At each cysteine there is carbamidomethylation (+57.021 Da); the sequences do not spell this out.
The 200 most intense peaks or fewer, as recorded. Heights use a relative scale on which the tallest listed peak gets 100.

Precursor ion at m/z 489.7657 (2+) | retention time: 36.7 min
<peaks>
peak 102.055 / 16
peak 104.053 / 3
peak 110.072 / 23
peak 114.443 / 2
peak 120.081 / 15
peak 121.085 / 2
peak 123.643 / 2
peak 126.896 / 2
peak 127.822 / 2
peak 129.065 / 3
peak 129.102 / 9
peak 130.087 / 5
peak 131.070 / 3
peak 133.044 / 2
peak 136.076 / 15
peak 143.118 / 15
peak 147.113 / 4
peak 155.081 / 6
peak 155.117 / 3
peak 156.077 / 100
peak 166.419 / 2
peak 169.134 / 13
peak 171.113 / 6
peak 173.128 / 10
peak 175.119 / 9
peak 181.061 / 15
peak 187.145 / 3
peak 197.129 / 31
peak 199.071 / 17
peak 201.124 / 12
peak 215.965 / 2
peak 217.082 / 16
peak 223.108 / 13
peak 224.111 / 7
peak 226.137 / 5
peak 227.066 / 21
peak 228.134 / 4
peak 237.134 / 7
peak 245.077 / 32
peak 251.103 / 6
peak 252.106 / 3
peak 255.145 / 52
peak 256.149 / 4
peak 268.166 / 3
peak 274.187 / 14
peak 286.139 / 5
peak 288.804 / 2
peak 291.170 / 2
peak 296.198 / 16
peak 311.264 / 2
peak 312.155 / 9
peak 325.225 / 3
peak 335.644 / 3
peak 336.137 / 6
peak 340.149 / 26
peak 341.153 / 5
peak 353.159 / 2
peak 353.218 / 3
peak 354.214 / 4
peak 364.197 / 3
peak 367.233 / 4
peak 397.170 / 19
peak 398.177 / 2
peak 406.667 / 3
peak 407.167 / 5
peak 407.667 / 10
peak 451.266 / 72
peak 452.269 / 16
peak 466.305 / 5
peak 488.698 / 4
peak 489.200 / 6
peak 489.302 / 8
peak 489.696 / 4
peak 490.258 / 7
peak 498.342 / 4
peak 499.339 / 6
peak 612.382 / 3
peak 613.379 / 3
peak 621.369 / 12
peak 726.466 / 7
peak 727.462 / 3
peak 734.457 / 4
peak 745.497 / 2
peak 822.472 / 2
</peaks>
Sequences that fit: {"EDLGIPVVH": 0.99}
Elemental formula: C44H71N11O14; Theoretical neutral mass: 977.5182 Da; Error: -1.4 ppm; Observed mass: 977.517 Da
Ions assigned: 102.055 is a1; 110.072 is Imm-H; 143.118 is internal LG-CO; 156.077 is y1; 169.134 is internal PV-CO; 171.113 is internal LG; 197.129 is internal PV; 217.082 is a2; 226.137 is y4^2; 227.066 is b2-H2O; 237.134 is y2-H2O; 245.077 is b2; 255.145 is y2; 256.149 is y2 13C; 268.166 is internal GIP; 286.139 is internal DLG; 296.198 is internal PVV; 340.149 is b3-H2O; 341.153 is b3-H2O 13C; 354.214 is y3; 367.233 is internal GIPV; 397.170 is b4-H2O; 398.177 is b4-H2O 13C; 451.266 is y4; 452.269 is y4 13C; 621.369 is y6; 734.457 is y7

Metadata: enzyme=trypsin. Mass spectrometer Q Exactive HF, fragmentation HCD.